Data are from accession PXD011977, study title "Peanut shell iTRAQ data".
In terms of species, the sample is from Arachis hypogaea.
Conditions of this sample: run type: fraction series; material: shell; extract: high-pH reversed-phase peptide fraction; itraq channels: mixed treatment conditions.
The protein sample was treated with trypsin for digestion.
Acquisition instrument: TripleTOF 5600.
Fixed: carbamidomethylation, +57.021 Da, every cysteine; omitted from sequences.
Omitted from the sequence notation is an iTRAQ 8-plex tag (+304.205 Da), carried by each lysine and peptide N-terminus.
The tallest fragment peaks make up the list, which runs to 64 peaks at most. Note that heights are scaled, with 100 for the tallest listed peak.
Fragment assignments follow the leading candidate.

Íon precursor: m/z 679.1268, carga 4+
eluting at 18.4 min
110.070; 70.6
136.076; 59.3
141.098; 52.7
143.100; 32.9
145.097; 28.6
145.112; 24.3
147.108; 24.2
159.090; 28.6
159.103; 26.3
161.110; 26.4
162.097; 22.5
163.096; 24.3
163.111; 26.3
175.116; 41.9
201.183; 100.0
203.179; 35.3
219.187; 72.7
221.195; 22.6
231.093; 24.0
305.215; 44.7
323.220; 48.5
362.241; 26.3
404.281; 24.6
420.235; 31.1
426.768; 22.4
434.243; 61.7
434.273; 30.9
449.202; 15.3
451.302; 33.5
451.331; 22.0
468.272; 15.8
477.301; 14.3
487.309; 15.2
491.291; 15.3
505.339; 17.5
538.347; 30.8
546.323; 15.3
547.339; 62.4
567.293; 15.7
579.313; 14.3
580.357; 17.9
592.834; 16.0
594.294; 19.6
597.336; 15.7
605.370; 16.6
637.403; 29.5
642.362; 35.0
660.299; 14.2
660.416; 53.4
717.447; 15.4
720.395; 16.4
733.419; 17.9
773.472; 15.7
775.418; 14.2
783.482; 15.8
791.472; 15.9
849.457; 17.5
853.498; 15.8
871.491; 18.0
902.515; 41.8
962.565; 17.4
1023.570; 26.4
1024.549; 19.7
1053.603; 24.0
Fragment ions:
y2	538.35
y5²⁺	420.24
y7	1023.57
b2	547.34
b3	660.42
b4	717.45
b6	902.52
y14-NH3²⁺	849.46
immonium H	110.07
Call: ELIGGQPVGPAMVHPSETASK
Match confidence: probable, 90%
Modifications: only the fixed ones
Theoretical neutral mass: 2712.4730 Da
Matched intensity: 19%
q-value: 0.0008
Precursor neutral mass: 2712.478 Da
Order not fixed by the main ion series: E1-L2, G5-Q6, P7-H14, P15-S16, E17-A19, S20-K21